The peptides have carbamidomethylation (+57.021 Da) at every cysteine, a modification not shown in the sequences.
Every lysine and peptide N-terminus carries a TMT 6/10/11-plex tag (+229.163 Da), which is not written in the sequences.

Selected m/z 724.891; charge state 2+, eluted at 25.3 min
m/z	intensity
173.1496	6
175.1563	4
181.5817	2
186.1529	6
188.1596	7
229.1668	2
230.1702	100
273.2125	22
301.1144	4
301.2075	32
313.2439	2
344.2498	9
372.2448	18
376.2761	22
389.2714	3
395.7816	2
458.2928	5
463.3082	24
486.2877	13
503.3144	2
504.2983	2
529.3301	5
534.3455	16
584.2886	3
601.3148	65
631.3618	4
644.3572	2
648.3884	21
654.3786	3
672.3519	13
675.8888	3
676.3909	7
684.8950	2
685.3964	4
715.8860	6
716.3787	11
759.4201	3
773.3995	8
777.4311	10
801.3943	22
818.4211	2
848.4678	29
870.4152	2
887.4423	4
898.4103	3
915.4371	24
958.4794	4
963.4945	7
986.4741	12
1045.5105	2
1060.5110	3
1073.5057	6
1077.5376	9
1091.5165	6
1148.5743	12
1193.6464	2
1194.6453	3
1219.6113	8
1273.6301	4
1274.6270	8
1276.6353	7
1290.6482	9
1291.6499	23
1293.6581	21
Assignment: AANDAENASK, 99%
Chemical formula: C54[13C]8H103N15[15N]2O22; Bond coverage: 9 of 9; Species: Plasmodium falciparum; Observed mass: 1447.767 Da; Residues the ladder does not order: none
Peaks accounted for:
173.1496	6	unassigned
175.1563	4	unassigned
181.5817	2	unassigned
186.1529	6	unassigned
188.1596	7	unassigned
229.1668	2	unassigned
230.1702	100	tag ion
273.2125	22	a1
301.1144	4	internal AND
301.2075	32	b1
313.2439	2	unassigned
344.2498	9	a2
372.2448	18	b2
376.2761	22	y1
389.2714	3	unassigned
395.7816	2	unassigned
458.2928	5	a3
463.3082	24	y2
486.2877	13	b3
503.3144	2	unassigned
504.2983	2	unassigned
529.3301	5	unassigned
534.3455	16	y3
584.2886	3	b4-NH3
601.3148	65	b4
631.3618	4	y4-NH3
644.3572	2	a5
648.3884	21	y4
654.3786	3	unassigned
672.3519	13	b5
675.8888	3	unassigned
676.3909	7	unassigned
684.8950	2	unassigned
685.3964	4	unassigned
715.8860	6	p-H2O++
716.3787	11	p-NH3++
759.4201	3	y5-H2O
773.3995	8	a6
777.4311	10	y5
801.3943	22	b6
818.4211	2	unassigned
848.4678	29	y6
870.4152	2	unassigned
887.4423	4	a7
898.4103	3	b7-NH3
915.4371	24	b7
958.4794	4	a8
963.4945	7	y7
986.4741	12	b8
1045.5105	2	a9
1060.5110	3	y8-NH3
1073.5057	6	b9
1077.5376	9	y8
1091.5165	6	unassigned
1148.5743	12	y9
1193.6464	2	unassigned
1194.6453	3	unassigned
1219.6113	8	unassigned
1273.6301	4	unassigned
1274.6270	8	unassigned
1276.6353	7	unassigned
1290.6482	9	unassigned
1291.6499	23	unassigned
1293.6581	21	unassigned

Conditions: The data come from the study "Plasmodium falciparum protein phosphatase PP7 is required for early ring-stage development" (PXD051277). organism=Plasmodium falciparum 3D7. Conditions of this sample: strain: 3D7 DiCre PP7-HA:loxP; material: schizonts (saponin-lysed parasite pellet); medium: RPMI 1640 with Albumax II in human erythrocytes; extract: SMOAC phosphopeptide enrichment, basic reversed-phase fractionation; tmt channels: vehicle (DMSO) vs rapamycin-induced PP7 disruption, 5 each; fraction: fraction 4. The digesting enzyme was trypsin. Fragmentation was carried out by HCD, with Orbitrap Eclipse as the instrument.